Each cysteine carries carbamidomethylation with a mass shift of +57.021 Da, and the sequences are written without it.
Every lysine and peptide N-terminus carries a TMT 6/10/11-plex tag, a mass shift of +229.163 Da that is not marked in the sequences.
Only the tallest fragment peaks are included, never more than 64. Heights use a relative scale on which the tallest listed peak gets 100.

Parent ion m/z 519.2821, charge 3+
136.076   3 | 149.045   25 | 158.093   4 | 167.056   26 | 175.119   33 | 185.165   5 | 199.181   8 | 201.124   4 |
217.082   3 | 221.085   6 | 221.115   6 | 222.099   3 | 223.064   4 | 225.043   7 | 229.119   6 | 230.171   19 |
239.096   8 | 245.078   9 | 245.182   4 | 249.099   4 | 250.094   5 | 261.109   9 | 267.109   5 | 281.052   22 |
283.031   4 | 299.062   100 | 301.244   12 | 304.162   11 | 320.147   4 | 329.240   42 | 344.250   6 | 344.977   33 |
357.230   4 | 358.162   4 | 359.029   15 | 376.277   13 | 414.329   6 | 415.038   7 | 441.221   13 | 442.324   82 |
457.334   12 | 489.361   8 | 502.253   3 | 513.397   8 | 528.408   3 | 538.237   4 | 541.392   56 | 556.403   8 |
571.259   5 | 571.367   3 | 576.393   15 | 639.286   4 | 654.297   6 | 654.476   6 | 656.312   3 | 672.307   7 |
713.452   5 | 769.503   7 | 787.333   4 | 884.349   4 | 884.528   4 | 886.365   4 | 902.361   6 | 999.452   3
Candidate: no confident match
Precursor neutral mass: 1554.824 Da

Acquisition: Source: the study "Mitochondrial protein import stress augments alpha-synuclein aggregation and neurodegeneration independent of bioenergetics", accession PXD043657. Organism(s): Mus musculus. Recorded for this sample: material: spinal cord, Triton X-100 insoluble fraction; extract: 0.5% Triton X-100 insoluble fraction. The digest was prepared with trypsin. Acquisition instrument: Orbitrap Fusion Lumos.